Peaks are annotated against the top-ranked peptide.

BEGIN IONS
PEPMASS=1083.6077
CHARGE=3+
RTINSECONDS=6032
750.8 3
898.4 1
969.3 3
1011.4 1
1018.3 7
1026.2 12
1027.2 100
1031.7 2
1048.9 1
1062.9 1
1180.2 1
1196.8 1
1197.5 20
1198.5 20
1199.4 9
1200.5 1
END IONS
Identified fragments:
- 750.8: y10 2+
- 1026.2: y15 2+
- 1197.5: b10
Plausible peptides:
* (tmt)-SLGLNLALADPPENDRLQILNEAWK(tmt) (prob. 60%)

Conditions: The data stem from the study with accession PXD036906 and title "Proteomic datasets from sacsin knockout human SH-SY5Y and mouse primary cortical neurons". Material from Mus musculus was analysed. The sample was digested using trypsin. For these spectra the fragmentation method was CID. The fragment scans are low resolution (about ±0.5 m/z).